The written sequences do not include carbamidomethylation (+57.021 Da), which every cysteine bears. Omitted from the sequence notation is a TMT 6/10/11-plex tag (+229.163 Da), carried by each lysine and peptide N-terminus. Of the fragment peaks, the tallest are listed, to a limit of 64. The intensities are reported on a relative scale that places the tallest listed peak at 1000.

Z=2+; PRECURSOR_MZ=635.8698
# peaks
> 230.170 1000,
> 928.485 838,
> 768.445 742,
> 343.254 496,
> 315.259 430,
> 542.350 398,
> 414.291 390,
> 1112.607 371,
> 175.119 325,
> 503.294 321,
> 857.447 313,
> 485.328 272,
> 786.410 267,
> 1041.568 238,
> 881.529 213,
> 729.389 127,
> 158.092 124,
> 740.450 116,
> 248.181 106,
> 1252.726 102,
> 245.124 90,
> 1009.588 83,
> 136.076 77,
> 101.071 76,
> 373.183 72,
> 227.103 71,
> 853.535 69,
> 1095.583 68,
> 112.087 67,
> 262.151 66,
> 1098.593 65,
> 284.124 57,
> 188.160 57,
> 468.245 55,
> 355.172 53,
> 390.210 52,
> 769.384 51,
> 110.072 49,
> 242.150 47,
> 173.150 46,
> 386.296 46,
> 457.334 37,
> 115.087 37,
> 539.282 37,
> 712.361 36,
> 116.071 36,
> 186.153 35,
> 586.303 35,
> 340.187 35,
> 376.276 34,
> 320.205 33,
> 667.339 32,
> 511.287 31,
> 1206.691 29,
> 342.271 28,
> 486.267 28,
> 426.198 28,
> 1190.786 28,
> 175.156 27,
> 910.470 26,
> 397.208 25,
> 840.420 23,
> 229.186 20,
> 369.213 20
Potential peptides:
1. IAAGPEIQSR (prob. 0.99)
Chemical formula: C52[13C]4H96N15[15N]O17 | Mass error: +0.5 ppm | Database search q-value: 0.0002 | Order not fixed by the main ion series: P5-E6
Marked peaks:
m/z 175.119: y(1)
m/z 262.151: y(2)
m/z 390.210: y(3)
m/z 503.294: y(4)
m/z 729.389: y(6)
m/z 786.410: y(7)
m/z 857.447: y(8)
m/z 928.485: y(9)
m/z 343.254: b(1)
m/z 414.291: b(2)
m/z 485.328: b(3)
m/z 542.350: b(4)
m/z 768.445: b(6)
m/z 881.529: b(7)
m/z 1009.588: b(8)
m/z 158.092: y(1)-17
m/z 245.124: y(2)-17
m/z 373.183: y(3)-17
m/z 486.267: y(4)-17
m/z 712.361: y(6)-17
m/z 769.384: y(7)-17
m/z 840.420: y(8)-17
m/z 910.470: y(9)-18
m/z 315.259: a(1)
m/z 386.296: a(2)
m/z 457.334: a(3)
m/z 740.450: a(6)
m/z 853.535: a(7)
m/z 227.103: int PE
m/z 242.150: int IQ
m/z 284.124: int GPE
m/z 340.187: int PEI
m/z 397.208: int GPEI
m/z 468.245: int PEIQ
m/z 101.071: immonium Q
m/z 112.087: immonium R-17
m/z 230.170: tag ion

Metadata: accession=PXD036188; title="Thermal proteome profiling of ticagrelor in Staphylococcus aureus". The sample analysed here came from Staphylococcus aureus. Experimental condition: tmt mix: ticagrelor doses and temperatures (2D thermal proteome profiling). The digest was prepared with trypsin. The instrument used was Q Exactive.